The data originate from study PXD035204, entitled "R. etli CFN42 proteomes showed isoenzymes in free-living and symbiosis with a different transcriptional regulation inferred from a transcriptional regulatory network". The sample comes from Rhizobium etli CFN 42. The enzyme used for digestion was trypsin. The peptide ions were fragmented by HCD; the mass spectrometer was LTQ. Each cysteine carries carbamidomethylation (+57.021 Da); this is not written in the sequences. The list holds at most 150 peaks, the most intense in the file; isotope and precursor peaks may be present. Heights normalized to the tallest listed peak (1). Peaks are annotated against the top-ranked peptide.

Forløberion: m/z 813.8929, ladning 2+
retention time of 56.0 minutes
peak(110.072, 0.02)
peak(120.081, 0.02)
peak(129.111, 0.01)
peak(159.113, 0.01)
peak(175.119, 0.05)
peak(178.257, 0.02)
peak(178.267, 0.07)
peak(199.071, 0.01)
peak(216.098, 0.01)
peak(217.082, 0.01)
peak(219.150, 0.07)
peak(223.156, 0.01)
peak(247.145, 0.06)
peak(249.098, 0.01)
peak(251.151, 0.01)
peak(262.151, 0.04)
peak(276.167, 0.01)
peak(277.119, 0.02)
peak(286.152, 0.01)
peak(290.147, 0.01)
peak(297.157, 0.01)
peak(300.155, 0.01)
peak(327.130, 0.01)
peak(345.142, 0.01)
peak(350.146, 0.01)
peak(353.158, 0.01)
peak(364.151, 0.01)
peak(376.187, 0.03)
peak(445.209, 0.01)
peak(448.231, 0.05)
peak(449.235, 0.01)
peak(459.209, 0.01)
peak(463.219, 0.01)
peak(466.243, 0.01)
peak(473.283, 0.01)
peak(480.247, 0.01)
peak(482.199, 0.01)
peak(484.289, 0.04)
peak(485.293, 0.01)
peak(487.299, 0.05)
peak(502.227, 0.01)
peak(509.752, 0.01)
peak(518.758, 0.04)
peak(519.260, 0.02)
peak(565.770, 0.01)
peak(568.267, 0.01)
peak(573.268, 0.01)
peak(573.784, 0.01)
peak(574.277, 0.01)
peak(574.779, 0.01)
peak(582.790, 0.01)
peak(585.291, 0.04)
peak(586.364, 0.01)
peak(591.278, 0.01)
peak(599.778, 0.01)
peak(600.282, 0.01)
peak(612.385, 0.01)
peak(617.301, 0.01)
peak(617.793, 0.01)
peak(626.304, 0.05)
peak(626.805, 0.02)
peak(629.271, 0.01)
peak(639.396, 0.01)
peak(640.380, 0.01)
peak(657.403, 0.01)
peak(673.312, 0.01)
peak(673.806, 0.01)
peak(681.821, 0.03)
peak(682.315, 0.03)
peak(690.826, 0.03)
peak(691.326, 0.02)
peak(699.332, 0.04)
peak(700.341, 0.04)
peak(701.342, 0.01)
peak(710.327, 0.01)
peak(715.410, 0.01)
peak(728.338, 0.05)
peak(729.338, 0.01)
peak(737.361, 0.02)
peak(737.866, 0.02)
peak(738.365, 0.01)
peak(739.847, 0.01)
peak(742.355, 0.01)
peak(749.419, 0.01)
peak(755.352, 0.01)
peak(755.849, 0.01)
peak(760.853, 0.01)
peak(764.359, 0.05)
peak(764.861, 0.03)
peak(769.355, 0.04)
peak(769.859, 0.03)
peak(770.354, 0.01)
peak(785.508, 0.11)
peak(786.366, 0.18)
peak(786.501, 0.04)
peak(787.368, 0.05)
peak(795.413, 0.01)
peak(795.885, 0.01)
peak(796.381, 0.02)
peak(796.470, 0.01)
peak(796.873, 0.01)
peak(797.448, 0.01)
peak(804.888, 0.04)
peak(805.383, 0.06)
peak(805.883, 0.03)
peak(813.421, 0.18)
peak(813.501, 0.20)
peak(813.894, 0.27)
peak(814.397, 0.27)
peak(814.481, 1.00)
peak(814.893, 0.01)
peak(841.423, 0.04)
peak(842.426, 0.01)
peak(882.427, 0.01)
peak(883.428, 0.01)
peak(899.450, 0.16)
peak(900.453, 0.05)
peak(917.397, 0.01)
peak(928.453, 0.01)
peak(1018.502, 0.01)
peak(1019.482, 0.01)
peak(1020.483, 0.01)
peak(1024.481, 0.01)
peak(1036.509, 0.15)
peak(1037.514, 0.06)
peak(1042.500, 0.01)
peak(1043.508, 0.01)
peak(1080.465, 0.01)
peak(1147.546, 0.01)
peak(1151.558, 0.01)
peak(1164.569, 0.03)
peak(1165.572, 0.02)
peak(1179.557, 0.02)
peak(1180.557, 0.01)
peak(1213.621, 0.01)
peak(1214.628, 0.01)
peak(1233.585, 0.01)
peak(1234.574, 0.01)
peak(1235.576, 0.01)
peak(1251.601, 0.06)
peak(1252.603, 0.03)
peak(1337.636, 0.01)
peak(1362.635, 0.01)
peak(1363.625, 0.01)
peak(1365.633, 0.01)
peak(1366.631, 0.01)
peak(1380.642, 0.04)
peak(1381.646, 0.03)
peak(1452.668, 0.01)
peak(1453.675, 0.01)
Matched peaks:
* 110.072 = imm H
* 120.081 = imm F
* 175.119 = y1
* 199.071 = internal ES-H2O
* 216.098 = internal SQ
* 217.082 = internal ES
* 219.150 = a2
* 223.156 = internal HL-CO
* 247.145 = b2
* 251.151 = internal HL
* 262.151 = y2
* 277.119 = internal FE
* 327.130 = internal ESQ-H2O
* 345.142 = internal ESQ
* 353.158 = internal SQH
* 364.151 = internal FES
* 376.187 = b3
* 445.209 = b4-H2O
* 448.231 = y3
* 449.235 = y3+i
* 463.219 = b4
* 466.243 = internal SQHL
* 482.199 = internal ESQH
* 509.752 = y8-H2O(2+)
* 518.758 = y8(2+)
* 519.260 = y8(2+)+i
* 568.267 = y4-NH3
* 573.268 = b5-H2O
* 573.784 = y9-H2O(2+)
* 574.277 = y9-NH3(2+)
* 574.779 = y9-NH3(2+)+i
* 582.790 = y9(2+)
* 585.291 = y4
* 591.278 = b5
* 617.301 = y10-H2O(2+)
* 617.793 = y10-NH3(2+)
* 626.304 = y10(2+)
* 626.805 = y10(2+)+i
* 681.821 = y11-H2O(2+)
* 690.826 = y11(2+)
* 691.326 = y11(2+)+i
* 699.332 = y5
* 700.341 = a6
* 701.342 = a6+i
* 710.327 = b6-H2O
* 728.338 = b6
* 729.338 = b6+i
* 755.352 = y12-H2O(2+)
* 755.849 = y12-NH3(2+)
* 764.359 = y12(2+)
* 764.861 = y12(2+)+i
* 786.366 = y6
* 787.368 = y6+i
* 804.888 = precursor-H2O(2+)
* 805.383 = precursor-NH3(2+)
* 805.883 = precursor-NH3(2+)+i
* 813.421 = a7
* 813.894 = precursor(2+)
* 814.397 = precursor(2+)+i
* 814.893 = precursor(2+)+2i
* 841.423 = b7
* 842.426 = b7+i
* 882.427 = y7-NH3
* 883.428 = y7-NH3+i
* 899.450 = y7
* 900.453 = a8
* 928.453 = b8
* 1018.502 = y8-H2O
* 1019.482 = y8-NH3
* 1020.483 = y8-NH3+i
* 1024.481 = b9-H2O
* 1036.509 = y8
* 1037.514 = y8+i
* 1042.500 = b9
* 1043.508 = b9+i
* 1147.546 = y9-NH3
* 1151.558 = a10
* 1164.569 = y9
* 1165.572 = y9+i
* 1179.557 = b10
* 1180.557 = b10+i
* 1233.585 = y10-H2O
* 1234.574 = y10-NH3
* 1235.576 = y10-NH3+i
* 1251.601 = y10
* 1252.603 = y10+i
* 1337.636 = a11
* 1362.635 = y11-H2O
* 1363.625 = y11-NH3
* 1365.633 = b11
* 1366.631 = b11+i
* 1380.642 = y11
* 1381.646 = y11+i
* 1452.668 = b12
* 1453.675 = b12+i
Call: VFESQHLSNHWSR - almost certain, 99%
Modifications: none
Calculated mass: 1625.7699 Da
Error: +0.8 ppm
Matched intensity: 61%
Backbone bonds with an ion: 12 of 12
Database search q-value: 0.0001
From protein: Hypothetical conserved protein (RHE_CH00811, Q2KC14)
Measured neutral mass: 1625.771 Da
Order not shown by the fragments: none